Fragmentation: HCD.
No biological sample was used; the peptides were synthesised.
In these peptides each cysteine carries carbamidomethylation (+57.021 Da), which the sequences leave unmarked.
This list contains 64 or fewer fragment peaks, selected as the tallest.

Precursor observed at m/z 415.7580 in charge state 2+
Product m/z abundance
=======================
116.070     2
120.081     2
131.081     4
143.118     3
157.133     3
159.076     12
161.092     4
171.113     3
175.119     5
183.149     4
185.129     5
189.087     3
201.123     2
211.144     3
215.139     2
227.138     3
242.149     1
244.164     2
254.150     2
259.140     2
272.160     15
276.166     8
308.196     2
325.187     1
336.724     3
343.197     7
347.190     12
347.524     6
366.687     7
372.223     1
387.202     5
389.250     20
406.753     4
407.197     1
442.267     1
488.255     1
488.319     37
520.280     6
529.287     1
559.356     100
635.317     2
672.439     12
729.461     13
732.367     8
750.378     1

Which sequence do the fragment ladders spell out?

A neutral mass of 829.501 Da follows from the precursor at m/z 415.7580 with charge 2+.

With water plus a proton (19.018) as the starting point, the y ladder from the C-terminus reads:
y1 175.119: +156.101 = R
y2 276.166: +101.047 = T
y3 389.250: +113.084 = L/I
y4 488.319: +99.069 = V
y5 559.356: +71.037 = A
y6 672.439: +113.083 = L/I
y7 729.461: +57.022 = G
From: last y ion; to: whole peptide (MH+); difference: 101.05 = T

b ladder (N-terminus first), start = proton (1.007):
b2 159.076: +158.069 = a gap (could be A + S, or G + T, in either order)
b3 272.160: +113.084 = L/I
b4 343.197: +71.037 = A
b5 442.267: +99.070 = V
Subtract the last b ion from the whole peptide (MH+, less water): 370.23 = a gap (residues unknown)

It matches TGIAVLTR, which is 829.502 Da by calculation. These steps cannot tell L from I.

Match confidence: high
Annotation:
175.119	y1
276.166	y2
389.250	y3
488.319	y4
559.356	y5
672.439	y6
336.724	y6^2
729.461	y7
159.076	b2
272.160	b3
343.197	b4
442.267	b5
259.140	y2-NH3
372.223	y3-NH3
254.150	b3-H2O
325.187	b4-H2O
131.081	a2
244.164	a3
406.753	precursor-H2O^2
143.118	internal-GI-CO
157.133	internal-IA-CO
171.113	internal-GI
185.129	internal-IA
215.139	internal-LT
242.149	internal-GIA